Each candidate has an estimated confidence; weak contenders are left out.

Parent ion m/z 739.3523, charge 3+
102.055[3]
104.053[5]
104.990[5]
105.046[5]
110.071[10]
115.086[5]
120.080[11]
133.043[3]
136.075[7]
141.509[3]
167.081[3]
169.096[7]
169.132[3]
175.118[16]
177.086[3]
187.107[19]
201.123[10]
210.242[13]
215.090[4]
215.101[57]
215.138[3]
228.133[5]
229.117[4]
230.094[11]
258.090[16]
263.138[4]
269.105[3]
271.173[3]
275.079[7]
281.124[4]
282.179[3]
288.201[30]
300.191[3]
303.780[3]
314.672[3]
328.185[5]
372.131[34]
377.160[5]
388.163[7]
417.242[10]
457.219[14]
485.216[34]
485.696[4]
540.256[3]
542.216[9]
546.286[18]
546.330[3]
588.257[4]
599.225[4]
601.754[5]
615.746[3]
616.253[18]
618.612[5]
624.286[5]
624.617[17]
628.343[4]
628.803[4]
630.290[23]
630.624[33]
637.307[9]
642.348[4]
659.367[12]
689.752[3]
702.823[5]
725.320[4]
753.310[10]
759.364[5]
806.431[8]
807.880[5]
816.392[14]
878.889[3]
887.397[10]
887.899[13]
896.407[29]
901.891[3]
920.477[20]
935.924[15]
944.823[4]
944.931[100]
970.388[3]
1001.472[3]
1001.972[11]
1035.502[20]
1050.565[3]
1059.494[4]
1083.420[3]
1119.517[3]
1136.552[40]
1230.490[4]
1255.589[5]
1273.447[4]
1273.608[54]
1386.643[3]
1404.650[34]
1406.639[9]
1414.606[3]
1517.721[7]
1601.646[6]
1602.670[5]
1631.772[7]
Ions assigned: 944.931 = y15^2+, 215.101 = b2, 1273.608 = y10, 1136.552 = y9, 485.216 = internal IPC[+57.0215]N, 1404.650 = y11, 372.131 = internal PC[+57.0215]N, 630.624 = y15^3+ M+1, 288.201 = y2, 896.407 = y14^2+, 630.290 = y15^3+, 1035.502 = y8, 920.477 = y7, 187.107 = a2, 546.286 = y4, 616.253 = internal PC[+57.0215]NIM, 258.090 = internal PC[+57.0215], 175.118 = y1, 935.924 = y15-H2O^2+, 816.392 = y13^2+, 887.899 = y14-NH3^2+, 659.367 = y5, 120.080 = immonium F, 230.094 = internal PC[+57.0215]-CO, 201.123 = internal DI-CO, 110.071 = immonium H, 417.242 = y3, 753.310 = internal PC[+57.0215]NIMH, 887.397 = y14-H2O^2+, 637.307 = y10^2+, 806.431 = y6, 388.163 = internal C[+57.0215]NI, 275.079 = internal C[+57.0215]N, 1517.721 = y12, 1631.772 = y13, 228.133 = internal NI, 328.185 = b3, 807.880 = y13-NH3^2+, 104.053 = immonium M, 759.364 = y12^2+, 702.823 = y11^2+, 1255.589 = y10-H2O, 229.117 = internal DI, 642.348 = y5-NH3, 1001.472 = y16^2+, 1119.517 = y9-NH3, 300.191 = a3, 271.173 = y2-NH3, 1386.643 = y11-H2O, 269.105 = internal MH, 102.055 = immonium E, 133.043 = immonium C(cam)
Candidate peptides:
- VDIPC[+57.0215]NIMHTDNFLEEIR (0.99)
Modified residues: carbamidomethylation on C5; Chemical formula: C95H150N26O31S2; Monoisotopic mass: 2215.0402 Da; Precursor error: -2.3 ppm; Share of listed intensity explained: 78%; Protein match: Probable aminopeptidase NPEPL1 (LOC116306163, A0A6P8IY42); Location: 179-196; Observed mass: 2215.035 Da; Termini: one end was not made by the enzyme; Residues the ladder does not order: V1-D2

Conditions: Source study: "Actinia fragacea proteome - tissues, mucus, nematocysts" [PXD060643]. Taxonomy: Actinia fragacea. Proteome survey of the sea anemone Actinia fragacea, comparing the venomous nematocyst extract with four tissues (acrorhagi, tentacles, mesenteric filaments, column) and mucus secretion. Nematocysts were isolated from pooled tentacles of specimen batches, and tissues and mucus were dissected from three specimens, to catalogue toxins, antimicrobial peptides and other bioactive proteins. Experimental condition: extract: SDT buffer protein extract, trypsin digest. The digestion used trypsin. Spectra were recorded on Q Exactive HF using HCD fragmentation.